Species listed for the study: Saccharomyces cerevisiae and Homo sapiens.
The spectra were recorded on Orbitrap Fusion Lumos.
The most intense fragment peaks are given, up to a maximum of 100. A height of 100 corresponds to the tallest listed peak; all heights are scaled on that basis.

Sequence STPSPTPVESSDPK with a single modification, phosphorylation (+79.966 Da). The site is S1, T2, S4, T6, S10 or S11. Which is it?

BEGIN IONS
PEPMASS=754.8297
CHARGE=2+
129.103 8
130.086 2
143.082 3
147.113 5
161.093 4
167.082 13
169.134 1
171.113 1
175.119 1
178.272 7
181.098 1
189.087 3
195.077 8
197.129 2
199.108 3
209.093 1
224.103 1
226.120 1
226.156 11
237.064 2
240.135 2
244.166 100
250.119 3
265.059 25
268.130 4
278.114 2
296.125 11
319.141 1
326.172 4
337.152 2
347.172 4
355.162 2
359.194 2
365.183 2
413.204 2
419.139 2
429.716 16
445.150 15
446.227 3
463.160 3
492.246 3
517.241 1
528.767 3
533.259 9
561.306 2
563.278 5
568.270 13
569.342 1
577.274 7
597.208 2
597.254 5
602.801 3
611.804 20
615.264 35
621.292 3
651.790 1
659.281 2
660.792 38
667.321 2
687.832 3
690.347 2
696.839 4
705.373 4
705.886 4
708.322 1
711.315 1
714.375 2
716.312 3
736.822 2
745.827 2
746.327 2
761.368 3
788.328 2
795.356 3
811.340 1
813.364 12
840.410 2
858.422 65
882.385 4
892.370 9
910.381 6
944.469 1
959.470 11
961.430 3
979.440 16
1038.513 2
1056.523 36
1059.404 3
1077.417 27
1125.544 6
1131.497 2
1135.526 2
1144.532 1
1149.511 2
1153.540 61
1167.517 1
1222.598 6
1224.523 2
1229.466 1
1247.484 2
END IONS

Take b2+ at 189.087 and y12++ at 660.792: this evidence fits S4 and not T2. For y10++ at 528.767, y9+ at 959.470 and y10+ at 1056.523, S4 gives a match and placement on T6 gives none. Modification at S4 explains b2+ at 189.087, y12++ at 660.792 and y13++ at 711.315; modification at S1 does not. Modification site S4, peptide STPS(ph)PTPVESSDPK.

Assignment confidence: 0.99
Fragment matches: y1-H2O+ (129.103), y1-NH3+ (130.086), y1+ (147.113), a2+ (161.093), PV-CO internal (169.134), TP-CO internal (171.113), TP-H2O internal (181.098), b2+ (189.087), PV internal (197.129), TP internal (199.108), y2-H2O+ (226.156), PS(ph)-CO internal (237.064), y2+ (244.166), PS(ph) internal (265.059), b3-H2O+ (268.130), PVE internal (326.172), b4-H3PO4+ (355.162), y3+ (359.194), PVES internal (413.204), ESSD internal (419.139), y8++ (429.716), y4+ (446.227), TPS(ph)P internal (463.160), y10++ (528.767), y5+ (533.259), y11-H3PO4++ (563.278), y12-H3PO4++ (611.804), PVESSD internal (615.264), y12-H2O++ (651.790), PS(ph)PTPV internal (659.281), y12++ (660.792), y13++ (711.315), p-H2O++ (745.827), p-H2O++ 13C (746.327), y7+ (761.368), y8-H2O+ (840.410), y8+ (858.422), y9+ (959.470), y10-H2O+ (1038.513), y10+ (1056.523), y11-H3PO4+ (1125.544), b12-H3PO4+ (1167.517), y12-H3PO4+ (1222.598), b12-H2O+ (1247.484)